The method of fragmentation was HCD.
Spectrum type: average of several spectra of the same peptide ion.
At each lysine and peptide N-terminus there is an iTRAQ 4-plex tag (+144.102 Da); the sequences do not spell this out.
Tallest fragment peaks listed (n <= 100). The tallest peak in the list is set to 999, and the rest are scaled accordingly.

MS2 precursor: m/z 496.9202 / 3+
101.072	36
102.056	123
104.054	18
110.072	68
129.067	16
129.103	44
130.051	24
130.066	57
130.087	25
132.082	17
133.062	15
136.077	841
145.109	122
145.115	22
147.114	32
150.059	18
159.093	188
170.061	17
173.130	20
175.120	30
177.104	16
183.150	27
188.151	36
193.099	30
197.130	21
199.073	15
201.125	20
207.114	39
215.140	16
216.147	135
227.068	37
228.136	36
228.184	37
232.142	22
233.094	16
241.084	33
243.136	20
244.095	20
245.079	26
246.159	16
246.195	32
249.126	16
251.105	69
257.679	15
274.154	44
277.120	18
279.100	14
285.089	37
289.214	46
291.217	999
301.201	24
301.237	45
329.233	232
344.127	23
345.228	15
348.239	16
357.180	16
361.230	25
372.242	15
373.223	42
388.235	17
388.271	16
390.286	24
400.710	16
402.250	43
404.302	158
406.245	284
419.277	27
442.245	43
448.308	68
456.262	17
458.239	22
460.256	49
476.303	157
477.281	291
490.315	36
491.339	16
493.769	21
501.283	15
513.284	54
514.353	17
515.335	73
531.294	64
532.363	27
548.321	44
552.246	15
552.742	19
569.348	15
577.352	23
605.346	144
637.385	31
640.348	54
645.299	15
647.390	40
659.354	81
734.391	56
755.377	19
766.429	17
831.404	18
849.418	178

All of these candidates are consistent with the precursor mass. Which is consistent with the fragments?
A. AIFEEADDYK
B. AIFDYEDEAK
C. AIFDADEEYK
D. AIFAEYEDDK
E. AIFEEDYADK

Candidate E. Tally of matched b and y ions: 7 for A, 5 for B, 4 for C, 5 for D and 11 for E.

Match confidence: very high, 99%
Assigned peaks: [(102.056, "imm E"), (136.077, "imm Y"), (145.109, "tag ion"), (188.151, "a1+"), (216.147, "b1+"), (227.068, "int. ED-H2O"), (245.079, "int. ED"), (249.126, "int. FE-CO"), (251.105, "int. DY-CO"), (277.120, "int. FE"), (279.100, "int. DY"), (291.217, "y1+"), (301.237, "a2+"), (329.233, "b2+"), (388.235, "y2-H2O+"), (406.245, "y2+"), (448.308, "a3+"), (460.256, "y3-NH3+"), (476.303, "b3+"), (477.281, "y3+"), (577.352, "a4+"), (605.346, "b4+"), (640.348, "y4+"), (734.391, "b5+"), (755.377, "y5+"), (831.404, "b6-H2O+"), (849.418, "b6+")]